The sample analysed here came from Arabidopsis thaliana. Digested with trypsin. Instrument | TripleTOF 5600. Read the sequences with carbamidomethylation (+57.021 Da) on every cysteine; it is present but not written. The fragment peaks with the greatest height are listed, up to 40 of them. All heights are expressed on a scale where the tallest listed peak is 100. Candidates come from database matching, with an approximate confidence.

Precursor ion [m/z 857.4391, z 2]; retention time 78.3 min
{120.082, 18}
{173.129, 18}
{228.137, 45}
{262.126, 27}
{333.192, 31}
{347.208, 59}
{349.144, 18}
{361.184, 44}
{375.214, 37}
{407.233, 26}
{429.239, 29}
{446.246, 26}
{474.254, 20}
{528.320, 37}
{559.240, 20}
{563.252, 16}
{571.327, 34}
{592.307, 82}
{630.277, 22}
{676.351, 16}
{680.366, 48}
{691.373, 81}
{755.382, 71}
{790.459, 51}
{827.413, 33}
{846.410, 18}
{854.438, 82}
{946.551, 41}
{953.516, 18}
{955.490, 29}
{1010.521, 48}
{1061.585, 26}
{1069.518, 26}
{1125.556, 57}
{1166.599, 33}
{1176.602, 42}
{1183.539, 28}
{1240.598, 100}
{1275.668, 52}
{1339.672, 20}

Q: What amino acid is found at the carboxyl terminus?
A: Lysine, K.

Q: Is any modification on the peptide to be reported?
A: Yes, the peptide has oxidation on M15.

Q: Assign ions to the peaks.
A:
y3 +LM[+15.9949]K: 407.233
y5 +GQ: 592.307
y6 +Y: 755.382
y7 +V: 854.438
y8 +V: 953.516
y9 +G: 1010.521
y10 +D: 1125.556
y11 +D: 1240.598
y12 +V: 1339.672
b3 +LGG: 228.137
y5-64: 528.320
y12-64: 1275.668
immonium F: 120.082

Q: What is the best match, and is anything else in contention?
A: LGGFVDDGVVYGQLM[+15.9949]K
Certainty: 99%
Not ruled out: none found